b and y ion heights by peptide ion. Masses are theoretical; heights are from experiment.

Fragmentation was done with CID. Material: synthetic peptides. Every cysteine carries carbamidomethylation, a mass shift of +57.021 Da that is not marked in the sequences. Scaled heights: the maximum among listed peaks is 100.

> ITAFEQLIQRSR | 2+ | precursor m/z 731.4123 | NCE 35
215.139 = 5 b2
262.151 = 25 y2
286.176 = 5 b3
418.252 = 9 y3
433.245 = 15 b4
450.772 = 69 y7 2+
515.294 = 8 y8 2+
546.311 = 17 y4
562.287 = 13 b5
588.828 = 29 y9 2+
624.346 = 100 y10 2+
644.356 = 13 b11 2+
659.395 = 25 y5
674.870 = 67 y11 2+
690.346 = 46 b6
772.479 = 12 y6
803.430 = 22 b7
900.537 = 43 y7
916.514 = 16 b8
1029.580 = 8 y8
1044.572 = 5 b9
1176.648 = 11 y9
1200.674 = 29 b10
1247.686 = 11 y10
1287.706 = 31 b11
1348.733 = 8 y11

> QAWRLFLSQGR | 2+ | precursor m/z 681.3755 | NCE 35
200.103 = 1 b2
232.140 = 5 y2
328.187 = 4 b5 2+
354.195 = 1 y6 2+
360.199 = 8 y3
386.182 = 7 b3
447.231 = 42 y4
458.264 = 5 b7 2+
488.788 = 9 y8 2+
542.283 = 100 b4
560.315 = 37 y5
581.828 = 17 y9 2+
594.320 = 16 b10 2+
617.346 = 24 y10 2+
655.367 = 30 b5
707.383 = 60 y6
802.436 = 21 b6
820.468 = 82 y7
915.520 = 38 b7
976.569 = 1 y8
1002.552 = 13 b8
1130.611 = 12 b9
1162.648 = 2 y9
1187.632 = 47 b10
1233.685 = 2 y10

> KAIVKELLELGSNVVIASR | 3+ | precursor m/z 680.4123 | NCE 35
200.139 = 1 b2
262.151 = 5 y2
273.174 = 1 y5 2+
313.223 = 5 b3
333.188 = 14 y3
335.218 = 1 b6 2+
391.760 = 1 b7 2+
412.292 = 18 b4
423.246 = 1 y8 2+
446.272 = 41 y4
448.302 = 7 b8 2+
508.298 = 5 y10 2+
512.824 = 8 b9 2+
540.387 = 5 b5
545.341 = 100 y5
569.366 = 24 b10 2+
597.876 = 12 b11 2+
629.362 = 5 y12 2+
641.392 = 11 b12 2+
644.409 = 26 y6
669.429 = 16 b6
698.414 = 14 b13 2+
747.948 = 82 b14 2+
750.425 = 5 y14 2+
758.452 = 24 y7
782.513 = 10 b7
797.482 = 39 b15 2+
814.473 = 6 y15 2+
845.484 = 29 y8
854.024 = 11 b16 2+
864.007 = 6 y16 2+
889.543 = 17 b17 2+
895.598 = 13 b8
902.505 = 62 y9
920.549 = 14 y17 2+
933.059 = 8 b18 2+
956.067 = 46 y18 2+
1015.589 = 15 y10
1024.640 = 13 b9
1137.724 = 6 b10
1144.632 = 5 y11
1194.746 = 2 b11
1257.716 = 1 y12
1281.778 = 1 b12
1370.800 = 1 y13
1395.821 = 1 b13
1499.843 = 1 y14
1593.957 = 1 b15

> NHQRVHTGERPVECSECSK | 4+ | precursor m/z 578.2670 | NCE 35
179.428 = 1 b4 3+
234.145 = 2 y2
252.109 = 7 b2
258.137 = 1 b6 3+
262.113 = 1 y4 2+
268.638 = 2 b4 2+
318.172 = 2 b5 2+
353.841 = 1 b9 3+
386.702 = 13 b6 2+
394.175 = 8 y3
405.875 = 1 b10 3+
417.853 = 1 y10 3+
437.226 = 2 b7 2+
438.225 = 1 b11 3+
460.868 = 2 y11 3+
465.736 = 2 b8 2+
471.248 = 4 b12 3+
479.875 = 1 y12 3+
499.700 = 11 y8 2+
513.557 = 4 y13 3+
530.258 = 4 b9 2+
536.269 = 12 b4
548.226 = 34 y9 2+
559.244 = 31 y14 3+
592.266 = 1 y15 3+
596.617 = 9 b15 3+
608.308 = 5 b10 2+
610.250 = 4 y5
635.337 = 7 b5
639.631 = 5 b16 3+
644.300 = 7 y16 3+
656.835 = 6 b11 2+
686.986 = 100 y17 3+
692.974 = 5 b17 3+
706.369 = 1 b12 2+
719.308 = 17 y12 2+
721.985 = 6 b18 3+
769.832 = 39 y13 2+
770.281 = 39 y6
770.890 = 10 b13 2+
772.396 = 3 b6
838.362 = 7 y14 2+
894.421 = 1 b15 2+
899.323 = 1 y7
958.943 = 6 b16 2+
965.947 = 1 y16 2+
1029.976 = 1 y17 2+
1059.508 = 1 b9
1095.445 = 1 y9
1215.609 = 1 b10
1540.773 = 1 b13

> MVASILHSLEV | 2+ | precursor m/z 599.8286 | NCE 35
231.116 = 6 b2
247.129 = 4 y2
292.656 = 1 y5 2+
302.153 = 3 b3
349.198 = 1 y6 2+
360.213 = 1 y3
389.185 = 1 b4
420.226 = 1 b8 2+
447.245 = 4 y4
449.256 = 1 y8 2+
476.768 = 5 b9 2+
502.269 = 3 b5
534.308 = 1 y10 2+
541.289 = 100 b10 2+
584.304 = 4 y5
615.353 = 1 b6
697.388 = 9 y6
752.412 = 7 b7
810.472 = 3 y7
839.444 = 2 b8
897.504 = 6 y8
952.528 = 25 b9
968.541 = 21 y9
1067.609 = 1 y10
1081.571 = 18 b10

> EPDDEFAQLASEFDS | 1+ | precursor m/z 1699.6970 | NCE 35
584.220 = 2 y5
586.199 = 4 b5
655.257 = 4 y6
733.268 = 4 b6
768.341 = 35 y7
804.305 = 10 b7
896.400 = 42 y8
932.363 = 24 b8
967.437 = 16 y9
1045.447 = 54 b9
1114.505 = 25 y10
1116.484 = 90 b10
1203.516 = 41 b11
1243.548 = 30 y11
1332.559 = 72 b12
1358.575 = 1 y12
1473.602 = 5 y13
1479.627 = 66 b13
1570.654 = 2 y14
1594.654 = 100 b14

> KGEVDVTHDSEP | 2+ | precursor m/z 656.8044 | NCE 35
186.124 = 1 b2
245.113 = 1 y2
314.669 = 1 b6 2+
315.166 = 1 b3
332.145 = 3 y3
343.143 = 1 y6 2+
365.193 = 1 b7 2+
414.235 = 2 b4
433.722 = 2 b8 2+
447.172 = 1 y4
450.191 = 1 y8 2+
491.235 = 3 b9 2+
499.725 = 1 y9 2+
529.262 = 5 b5
534.751 = 7 b10 2+
564.246 = 3 y10 2+
584.231 = 7 y5
599.273 = 100 b11 2+
628.330 = 6 b6
685.279 = 2 y6
729.378 = 5 b7
784.347 = 2 y7
866.437 = 3 b8
899.374 = 2 y8
981.464 = 3 b9
998.443 = 1 y9
1068.496 = 5 b10
1184.507 = 4 y11
1197.538 = 11 b11

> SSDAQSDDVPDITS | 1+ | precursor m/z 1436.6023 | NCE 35
435.209 = 1 y4
489.194 = 2 b5
532.261 = 14 y5
576.226 = 1 b6
631.330 = 6 y6
691.253 = 4 b7
746.357 = 2 y7
806.280 = 6 b8
861.384 = 2 y8
905.348 = 100 b9
948.416 = 4 y9
1002.401 = 1 b10
1076.474 = 2 y10
1117.428 = 7 b11
1147.511 = 3 y11
1230.512 = 68 b12
1262.538 = 1 y12
1331.560 = 44 b13
1349.570 = 1 y13

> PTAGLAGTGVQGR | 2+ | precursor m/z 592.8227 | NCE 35
175.119 = 1 y1
199.108 = 6 b2
232.140 = 5 y2
270.145 = 5 b3
309.172 = 3 y6 2+
327.166 = 8 b4
337.683 = 1 y7 2+
360.199 = 10 y3
373.201 = 1 y8 2+
429.743 = 1 y9 2+
440.250 = 24 b5
458.254 = 1 y10 2+
459.267 = 6 y4
511.287 = 33 b6
516.289 = 26 y5
544.296 = 2 y12 2+
568.309 = 5 b7
617.337 = 18 y6
669.357 = 5 b8
674.358 = 100 y7
726.378 = 2 b9
745.395 = 98 y8
825.446 = 4 b10
858.479 = 11 y9
915.501 = 24 y10
953.505 = 5 b11
986.538 = 32 y11
1010.527 = 1 b12
1087.585 = 6 y12

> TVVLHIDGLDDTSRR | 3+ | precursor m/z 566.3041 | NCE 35
175.119 = 2 y1
201.123 = 10 b2
260.154 = 2 y4 2+
300.192 = 7 b3
317.667 = 5 y5 2+
332.213 = 1 b6 2+
375.180 = 2 y6 2+
413.276 = 1 b4
418.237 = 1 b8 2+
418.252 = 1 y3
431.723 = 1 y7 2+
460.233 = 12 y8 2+
517.747 = 10 y9 2+
519.300 = 2 y4
550.335 = 7 b5
574.289 = 14 y10 2+
589.806 = 2 b11 2+
634.327 = 4 y5
640.330 = 1 b12 2+
642.818 = 38 y11 2+
663.419 = 2 b6
683.846 = 1 b13 2+
699.360 = 40 y12 2+
748.894 = 100 y13 2+
749.354 = 100 y6
778.446 = 4 b7
798.429 = 1 y14 2+
835.467 = 1 b8
862.438 = 1 y7
919.459 = 2 y8
948.551 = 1 b9
1034.486 = 1 y9
1063.578 = 1 b10
1178.605 = 1 b11
1284.629 = 1 y11